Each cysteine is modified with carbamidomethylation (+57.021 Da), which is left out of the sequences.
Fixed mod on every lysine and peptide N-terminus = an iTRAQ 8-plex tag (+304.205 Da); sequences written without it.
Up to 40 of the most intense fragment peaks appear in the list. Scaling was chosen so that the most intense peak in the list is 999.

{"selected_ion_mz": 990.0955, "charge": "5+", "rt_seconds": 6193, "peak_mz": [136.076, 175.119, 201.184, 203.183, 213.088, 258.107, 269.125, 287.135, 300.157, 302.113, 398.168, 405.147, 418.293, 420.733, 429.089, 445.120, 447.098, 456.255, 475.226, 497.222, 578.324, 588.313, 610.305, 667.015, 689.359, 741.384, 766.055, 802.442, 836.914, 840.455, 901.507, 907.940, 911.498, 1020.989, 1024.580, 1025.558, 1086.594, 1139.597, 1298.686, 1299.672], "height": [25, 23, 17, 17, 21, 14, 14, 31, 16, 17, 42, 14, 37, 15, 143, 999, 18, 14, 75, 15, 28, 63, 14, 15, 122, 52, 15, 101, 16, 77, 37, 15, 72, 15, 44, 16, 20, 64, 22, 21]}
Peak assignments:
y1+	175.119
y4+	475.226
y5+	588.313
y6+	689.359
y7+	802.442
y8+	901.507
y10+	1086.594
y12+	1298.686
b1+	418.293
b2+	578.324
b3+	741.384
b4+	840.455
b5+	911.498
b6+	1024.580
b7+	1139.597
y2-NH3+	287.135
internal ALD	300.157
internal PDGQ	398.168
internal QEM[Oxidation]	405.147
immonium Y	136.076
y12+ isotope	1299.672
Best candidate: LCYVALDFEQEM[Oxidation]ATAASSSSLEKSYELPDGQVITIGNER, probability 0.90
Molecular formula: C200[13C]14H341N53[15N]2O74S2 | Calculated monoisotopic mass: 4945.4463 Da | Error: -1.0 ppm | Matched intensity: 41% | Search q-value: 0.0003 | Neutral mass: 4945.441 Da

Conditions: Sampled organism(s): Rattus rattus. The sample: material: INS-1E insulinoma cells; strain: INS-1E. Proteolytic enzyme: trypsin. Setup: LTQ Orbitrap Velos, HCD.